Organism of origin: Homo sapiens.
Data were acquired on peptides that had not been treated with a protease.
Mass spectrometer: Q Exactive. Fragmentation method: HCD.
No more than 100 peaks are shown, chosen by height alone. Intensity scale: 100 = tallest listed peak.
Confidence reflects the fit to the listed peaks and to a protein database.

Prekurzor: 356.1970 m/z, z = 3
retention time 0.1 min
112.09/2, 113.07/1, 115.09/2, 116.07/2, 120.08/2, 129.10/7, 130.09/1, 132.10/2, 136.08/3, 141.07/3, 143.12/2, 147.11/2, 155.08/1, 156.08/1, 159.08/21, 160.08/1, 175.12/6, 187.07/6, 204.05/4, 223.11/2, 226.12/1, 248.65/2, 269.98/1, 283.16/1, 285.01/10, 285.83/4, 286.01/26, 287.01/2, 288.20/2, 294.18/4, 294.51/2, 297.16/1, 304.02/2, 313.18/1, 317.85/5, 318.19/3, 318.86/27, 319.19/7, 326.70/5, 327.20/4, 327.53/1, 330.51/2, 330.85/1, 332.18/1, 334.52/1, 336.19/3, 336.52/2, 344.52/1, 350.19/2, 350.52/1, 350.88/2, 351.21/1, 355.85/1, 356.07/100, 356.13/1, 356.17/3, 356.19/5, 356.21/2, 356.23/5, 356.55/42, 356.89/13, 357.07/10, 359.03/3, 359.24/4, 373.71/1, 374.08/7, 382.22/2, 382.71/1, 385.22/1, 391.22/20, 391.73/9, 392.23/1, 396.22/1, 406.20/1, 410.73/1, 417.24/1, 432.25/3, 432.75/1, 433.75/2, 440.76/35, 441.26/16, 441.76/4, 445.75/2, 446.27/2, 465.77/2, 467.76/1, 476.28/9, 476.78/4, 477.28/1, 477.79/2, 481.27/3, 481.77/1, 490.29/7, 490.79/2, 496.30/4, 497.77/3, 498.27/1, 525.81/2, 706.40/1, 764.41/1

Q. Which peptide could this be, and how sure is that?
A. DAVERHALR
Confidence: almost certain, 99%

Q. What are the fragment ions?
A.
  440.76 y7^2
  159.08 a2
  391.22 y6^2
  441.26 y7^2+i
  476.28 y8^2
  391.73 y6^2+i
  175.12 y1
  187.07 b2
  326.70 y5^2
  317.85 y8^3
  441.76 y7^2+2i
  476.78 y8^2+i
  359.24 y3
  496.30 y4
  294.18 y7^3
  318.19 y8^3+i
  432.25 y7-17^2
  294.51 y7^3+i
  382.22 y6-18^2
  288.20 y2
  112.09 Imm-R-17
  248.65 y4^2
  350.19 prec-18^3
  385.22 internal VER
  382.71 y6-17^2
  350.52 prec-18^3+i
  160.08 a2+i
  432.75 y7-17^2+i
  764.41 y6-17
  477.28 y8^2+2i
  392.23 y6^2+2i
  467.76 y8-17^2